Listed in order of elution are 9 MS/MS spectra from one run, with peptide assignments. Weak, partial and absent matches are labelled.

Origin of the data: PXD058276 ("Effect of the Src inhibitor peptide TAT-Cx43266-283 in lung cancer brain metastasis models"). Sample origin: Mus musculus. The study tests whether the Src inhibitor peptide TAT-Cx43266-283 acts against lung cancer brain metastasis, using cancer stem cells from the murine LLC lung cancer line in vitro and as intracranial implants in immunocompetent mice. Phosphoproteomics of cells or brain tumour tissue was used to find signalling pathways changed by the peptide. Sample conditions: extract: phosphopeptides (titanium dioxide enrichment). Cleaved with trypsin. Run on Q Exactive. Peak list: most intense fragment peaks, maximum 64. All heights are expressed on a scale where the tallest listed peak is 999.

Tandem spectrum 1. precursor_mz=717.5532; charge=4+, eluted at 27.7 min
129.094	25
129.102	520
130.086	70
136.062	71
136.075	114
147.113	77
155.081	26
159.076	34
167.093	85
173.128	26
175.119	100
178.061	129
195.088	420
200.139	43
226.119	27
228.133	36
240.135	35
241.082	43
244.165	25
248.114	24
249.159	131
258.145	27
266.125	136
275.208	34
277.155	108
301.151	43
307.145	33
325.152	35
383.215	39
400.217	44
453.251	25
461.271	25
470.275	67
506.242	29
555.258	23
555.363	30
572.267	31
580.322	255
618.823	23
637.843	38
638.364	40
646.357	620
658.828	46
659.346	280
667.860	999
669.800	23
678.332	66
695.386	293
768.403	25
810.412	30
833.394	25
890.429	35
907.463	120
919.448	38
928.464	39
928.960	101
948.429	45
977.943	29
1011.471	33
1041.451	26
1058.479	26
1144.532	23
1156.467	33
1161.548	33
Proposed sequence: KNLAKPGVTS[+79.9663]TSDS[+79.9663]EDEDDQEGEKK
Match probability: 15%
Lower-ranked matches: KNLAKPGVTSTS[+79.9663]DS[+79.9663]EDEDDQEGEKK (confidence 15%); KNLAKPGVTS[+79.9663]TS[+79.9663]DSEDEDDQEGEKK (confidence 15%); KNLAKPGVT[+79.9663]STSDS[+79.9663]EDEDDQEGEKK (confidence 10%)
The fragments leave the site open.
Peak annotations (first sequence):
ion	m/z
y(1)-H2O	129.102
y(1)	147.113
y(1)-NH3	130.086
y(8)	948.429
y(2)	275.208
b(5)	555.363
b(2)-NH3	226.119
y(4)	461.271
y(7)	833.394

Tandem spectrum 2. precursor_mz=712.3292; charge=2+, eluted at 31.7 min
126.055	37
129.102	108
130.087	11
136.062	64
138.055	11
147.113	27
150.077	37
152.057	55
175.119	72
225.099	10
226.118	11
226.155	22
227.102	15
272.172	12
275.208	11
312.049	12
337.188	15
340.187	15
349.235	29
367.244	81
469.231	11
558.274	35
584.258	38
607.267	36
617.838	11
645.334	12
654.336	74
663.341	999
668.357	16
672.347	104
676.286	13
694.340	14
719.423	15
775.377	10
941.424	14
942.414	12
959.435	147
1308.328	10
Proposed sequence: IPRPSVS[+79.9663]QGC[+57.0215]SR
Match probability: 70%
Lower-ranked matches: IPRPS[+79.9663]VSQGC[+57.0215]SR (confidence 10%); IPRPSVSQGC[+57.0215]S[+79.9663]R (confidence 10%)
The fragments leave the site open.
Source protein: CLIP-associating protein 2 (Clasp2, Q8BRT1)
Peak annotations (first sequence):
ion	m/z
precursor-H3PO4²⁺	663.341
y(9)-H3PO4	959.435
b(3)	367.244
y(1)	175.119
y(5)	607.267
y(10)-H3PO4²⁺	558.274
b(3)-H2O	349.235
b(7)-H3PO4	719.423
y(6)-H3PO4	676.286

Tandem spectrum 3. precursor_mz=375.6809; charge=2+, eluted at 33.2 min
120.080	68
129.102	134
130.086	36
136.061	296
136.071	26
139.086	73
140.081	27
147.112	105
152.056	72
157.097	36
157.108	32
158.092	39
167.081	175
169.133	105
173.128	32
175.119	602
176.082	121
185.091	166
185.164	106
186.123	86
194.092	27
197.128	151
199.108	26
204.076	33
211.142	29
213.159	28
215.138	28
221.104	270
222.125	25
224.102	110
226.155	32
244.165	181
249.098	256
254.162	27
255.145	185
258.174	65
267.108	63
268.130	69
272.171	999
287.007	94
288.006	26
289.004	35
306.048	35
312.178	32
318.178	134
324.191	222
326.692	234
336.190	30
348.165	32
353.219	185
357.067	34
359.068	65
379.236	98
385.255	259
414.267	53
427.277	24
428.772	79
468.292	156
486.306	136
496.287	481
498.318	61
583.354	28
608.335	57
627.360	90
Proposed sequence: KS[+79.9663]PGGPK
Match probability: 85%
Lower-ranked matches: none close
PTMs: phosphorylation on S2
Bonds covered: 2 of 6
Source protein: Apoptosis inhibitor 5 (Api5, O35841)
Peak annotations:
ion	m/z
precursor-H3PO4²⁺	326.692
y(2)	244.165
y(1)-H2O	129.102
y(1)	147.112
y(1)-NH3	130.086
y(2)-H2O	226.155

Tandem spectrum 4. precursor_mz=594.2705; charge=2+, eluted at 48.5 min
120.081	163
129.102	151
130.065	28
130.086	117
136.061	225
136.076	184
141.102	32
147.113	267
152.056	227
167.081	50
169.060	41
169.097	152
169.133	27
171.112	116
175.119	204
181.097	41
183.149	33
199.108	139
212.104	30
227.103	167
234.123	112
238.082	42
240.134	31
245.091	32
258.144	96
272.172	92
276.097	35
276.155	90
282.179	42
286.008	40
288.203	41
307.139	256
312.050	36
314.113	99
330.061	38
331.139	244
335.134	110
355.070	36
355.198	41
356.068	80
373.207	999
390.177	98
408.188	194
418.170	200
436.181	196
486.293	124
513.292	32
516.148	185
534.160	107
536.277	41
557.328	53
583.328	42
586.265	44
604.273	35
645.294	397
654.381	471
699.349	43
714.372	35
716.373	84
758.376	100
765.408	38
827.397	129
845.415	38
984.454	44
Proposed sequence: [-17.0265]-QGS[+79.9663]PTPALPEK
Match probability: 98%
Lower-ranked matches: none close
PTMs: cyclisation to pyroglutamate on the N-terminus and phosphorylation on S3
Bonds covered: 7 of 10
Source protein: Tensin-1 (Tns1, E9Q0S6)
Peak annotations:
ion	m/z
y(3)	373.207
y(6)	654.381
y(1)	147.113
b(5)-H3PO4	436.181
b(5)-H2O	516.148
y(1)-H2O	129.102
y(4)	486.293
y(1)-NH3	130.086
b(4)-H3PO4	335.134
b(5)	534.160
y(2)-H2O	258.144
y(2)	276.155
y(5)	557.328
int(PAL)	282.179
b(3)-H3PO4	238.082
y(3)-H2O	355.198
b(2)	169.060
b(7)-H3PO4	604.273

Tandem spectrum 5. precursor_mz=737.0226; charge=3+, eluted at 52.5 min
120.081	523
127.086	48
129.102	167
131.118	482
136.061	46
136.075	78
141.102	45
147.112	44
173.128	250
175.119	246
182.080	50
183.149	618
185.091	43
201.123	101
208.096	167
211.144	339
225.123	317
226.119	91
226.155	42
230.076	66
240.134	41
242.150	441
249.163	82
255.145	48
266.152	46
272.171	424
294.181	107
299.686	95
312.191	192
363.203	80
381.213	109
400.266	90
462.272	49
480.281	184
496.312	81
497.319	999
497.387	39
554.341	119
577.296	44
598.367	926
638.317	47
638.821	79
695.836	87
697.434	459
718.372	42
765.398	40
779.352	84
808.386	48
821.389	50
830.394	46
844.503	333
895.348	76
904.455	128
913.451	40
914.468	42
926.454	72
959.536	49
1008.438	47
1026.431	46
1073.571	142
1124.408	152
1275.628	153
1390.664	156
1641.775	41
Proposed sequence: LQPLTS[+79.9663]VDSDNDFVTPKPR
Match probability: 50%
Lower-ranked matches: LQPLT[+79.9663]SVDSDNDFVTPKPR (confidence 45%)
The fragments leave the site open.
Source protein: Condensin complex subunit 1 (Ncapd2, Q8K2Z4)
Peak annotations (first sequence):
ion	m/z
y(4)	497.319
y(5)	598.367
int(PL-CO)	183.149
imm. F	120.081
y(6)	697.434
b(2)	242.150
y(2)	272.171
int(PL)	211.144
y(7)	844.503
b(2)-NH3	225.123
int(VT-CO)	173.128
y(1)	175.119
int(PLT)	312.191
y(12)	1390.664
y(11)	1275.628
y(9)	1073.571
int(PLT-H2O)	294.181
int(VT)	201.123
y(5)²⁺	299.686
int(QP)	226.119
y(3)	400.266
y(12)²⁺	695.836
y(4)²⁺	249.163
int(DN)	230.076
y(8)	959.536
y(2)-NH3	255.145
y(11)²⁺	638.317
y(15)-H3PO4²⁺	830.394
int(PK)	226.155

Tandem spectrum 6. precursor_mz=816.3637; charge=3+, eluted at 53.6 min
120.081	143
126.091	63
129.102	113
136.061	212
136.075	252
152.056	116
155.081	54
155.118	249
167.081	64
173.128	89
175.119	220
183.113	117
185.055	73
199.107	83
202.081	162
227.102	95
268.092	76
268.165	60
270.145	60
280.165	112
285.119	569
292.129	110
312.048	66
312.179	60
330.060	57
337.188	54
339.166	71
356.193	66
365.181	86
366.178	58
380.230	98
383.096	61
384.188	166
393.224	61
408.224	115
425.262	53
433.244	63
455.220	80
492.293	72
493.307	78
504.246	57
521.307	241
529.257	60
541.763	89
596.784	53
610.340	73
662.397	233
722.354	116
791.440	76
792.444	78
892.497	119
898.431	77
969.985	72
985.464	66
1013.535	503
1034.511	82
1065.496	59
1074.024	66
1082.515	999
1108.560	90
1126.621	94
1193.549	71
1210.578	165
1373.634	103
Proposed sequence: SNT[+79.9663]VASFSSLYQPSC[+57.0215]QGQLHR
Match probability: 70%
Lower-ranked matches: SNTVAS[+79.9663]FSSLYQPSC[+57.0215]QGQLHR (confidence 10%); SNTVASFS[+79.9663]SLYQPSC[+57.0215]QGQLHR (confidence 10%); SNTVASFSS[+79.9663]LYQPSC[+57.0215]QGQLHR (confidence 10%)
The fragments leave the site open.
Source protein: Tuberin (Tsc2, Q61037)
Peak annotations (first sequence):
ion	m/z
y(9)	1082.515
b(3)-H3PO4	285.119
imm. Y	136.075
y(1)	175.119
b(4)-H3PO4	384.188
y(10)	1210.578
b(2)	202.081
imm. F	120.081
int(YQ)	292.129
y(11)	1373.634
y(9)²⁺	541.763
b(5)-H3PO4	455.220
y(7)	898.431
y(5)	610.340
b(2)-NH3	185.055
y(10)-NH3	1193.549
y(8)	985.464
b(3)	383.096
y(2)	312.179
y(9)-NH3	1065.496
y(10)-H2O²⁺	596.784
y(3)	425.262

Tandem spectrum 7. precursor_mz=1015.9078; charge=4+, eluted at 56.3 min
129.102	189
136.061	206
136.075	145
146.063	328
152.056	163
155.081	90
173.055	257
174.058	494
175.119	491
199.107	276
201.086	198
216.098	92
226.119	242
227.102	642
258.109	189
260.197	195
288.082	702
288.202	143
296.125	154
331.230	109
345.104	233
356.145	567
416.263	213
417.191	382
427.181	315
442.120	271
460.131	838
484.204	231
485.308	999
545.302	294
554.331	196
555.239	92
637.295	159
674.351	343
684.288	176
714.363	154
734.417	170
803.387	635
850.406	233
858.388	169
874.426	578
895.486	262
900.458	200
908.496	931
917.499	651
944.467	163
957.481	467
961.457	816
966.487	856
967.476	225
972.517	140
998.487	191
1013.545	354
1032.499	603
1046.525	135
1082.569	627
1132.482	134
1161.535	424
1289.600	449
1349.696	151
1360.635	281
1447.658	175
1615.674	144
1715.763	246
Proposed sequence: [+42.0106]-MDGDGDPESVSHPEEAS[+79.9663]PEEQPEEAGAEASAEEEQLR
Match probability: 55%
Lower-ranked matches: [+42.0106]-MDGDGDPES[+79.9663]VSHPEEASPEEQPEEAGAEASAEEEQLR (confidence 20%); [+42.0106]-MDGDGDPESVS[+79.9663]HPEEASPEEQPEEAGAEASAEEEQLR (confidence 15%)
The fragments leave the site open.
Source protein: F-box only protein 2 (Fbxo2, Q80UW2)
Peak annotations (first sequence):
ion	m/z
y(8)	961.457
int(DGD)	288.082
y(6)	803.387
y(9)	1032.499
y(7)	874.426
int(PEE)	356.145
b(1)	174.058
y(1)	175.119
y(12)	1289.600
y(10)	1161.535
y(5)	674.351
a(1)	146.063
int(PEEA)	427.181
y(4)	545.302
y(13)	1360.635
y(16)	1715.763
int(DGDG)	345.104
int(PEEQ)	484.204
y(3)	416.263
int(EAG)	258.109
y(16)²⁺	858.388
int(PESVSH)	637.295
y(2)	288.202
int(PEEAGA)	555.239

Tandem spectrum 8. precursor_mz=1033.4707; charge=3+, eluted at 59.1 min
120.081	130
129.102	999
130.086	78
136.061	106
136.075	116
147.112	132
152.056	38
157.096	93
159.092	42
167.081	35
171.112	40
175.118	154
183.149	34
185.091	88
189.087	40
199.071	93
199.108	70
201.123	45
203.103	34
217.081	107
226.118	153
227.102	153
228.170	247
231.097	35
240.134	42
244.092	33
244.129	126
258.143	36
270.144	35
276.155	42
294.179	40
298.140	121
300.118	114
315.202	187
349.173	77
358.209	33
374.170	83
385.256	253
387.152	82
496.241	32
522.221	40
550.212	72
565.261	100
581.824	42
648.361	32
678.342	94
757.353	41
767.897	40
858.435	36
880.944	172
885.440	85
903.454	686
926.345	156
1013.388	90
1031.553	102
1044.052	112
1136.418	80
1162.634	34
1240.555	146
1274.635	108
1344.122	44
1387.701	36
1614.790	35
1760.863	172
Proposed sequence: VKSPSDYSNFDPEFLNEKPQLS[+79.9663]FSDK
Match probability: 90%
Lower-ranked matches: none close
PTMs: phosphorylation on S22
Bonds covered: 7 of 25
Source protein: Protein kinase C delta type (Prkcd, P28867)
Peak annotations:
ion	m/z
y(1)-H2O	129.102
y(8)-H3PO4	903.454
b(2)	228.170
b(3)	315.202
y(15)-H3PO4	1760.863
y(15)-H3PO4²⁺	880.944
int(PQ)	226.118
int(PE)	227.102
b(11)	1240.555
y(1)	147.112
imm. F	120.081
y(2)-H2O	244.129
imm. Y	136.075
int(PSD)	300.118
y(11)-H3PO4	1274.635
y(9)-H3PO4	1031.553
y(9)²⁺	565.261
y(6)-H3PO4	678.342
int(SP-CO)	157.096
int(SP)	185.091
int(PEF)	374.170
int(SPSD)	387.152
y(1)-NH3	130.086
y(3)	349.173
int(PSDYS)	550.212
int(PE-CO)	199.108
int(EK-H2O)	240.134
y(13)-H3PO4²⁺	767.897
int(EK)	258.143
y(12)-H3PO4	1387.701
int(SP-H2O)	167.081
int(NE)	244.092
y(4)	496.241

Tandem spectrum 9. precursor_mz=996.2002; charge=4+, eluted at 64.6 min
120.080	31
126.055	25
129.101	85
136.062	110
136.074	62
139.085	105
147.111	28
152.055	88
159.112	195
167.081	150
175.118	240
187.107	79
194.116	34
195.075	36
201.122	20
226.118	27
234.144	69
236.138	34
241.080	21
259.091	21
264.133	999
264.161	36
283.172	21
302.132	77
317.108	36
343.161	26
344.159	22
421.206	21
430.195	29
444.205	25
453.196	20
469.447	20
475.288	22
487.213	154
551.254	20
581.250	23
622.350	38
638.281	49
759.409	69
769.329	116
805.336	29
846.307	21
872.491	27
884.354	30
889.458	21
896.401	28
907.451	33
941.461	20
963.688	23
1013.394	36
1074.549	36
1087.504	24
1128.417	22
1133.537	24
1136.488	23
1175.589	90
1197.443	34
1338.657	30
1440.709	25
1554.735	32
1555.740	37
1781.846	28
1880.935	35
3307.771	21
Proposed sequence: S[+79.9663]PPPPEEEAKDEEEDQTLVNLDTYTSDLHFQISK
Match probability: 90%
Lower-ranked matches: none close
PTMs: phosphorylation on S1
Bonds covered: 12 of 33
Source protein: Heterogeneous nuclear ribonucleoprotein U-like protein 2 (Hnrnpul2, Q00PI9)
Peak annotations:
ion	m/z
b(3)-H3PO4	264.133
b(2)-H3PO4	167.081
y(10)	1175.589
y(1)-H2O	129.101
y(6)	759.409
y(2)	234.144
imm. Y	136.074
y(5)	622.350
y(13) iso1	1555.740
y(9)	1074.549
y(16)	1880.935
y(13)	1554.735
imm. F	120.080
y(11)	1338.657
y(15)	1781.846
y(1)	147.111
y(7)	872.491
int(NLD)	343.161
int(EAKD)	444.205
y(4)	475.288
int(EE)	259.091
int(EE-H2O)	241.080
int(PPPE)	421.206
int(IS)	201.122
int(PPEE)	453.196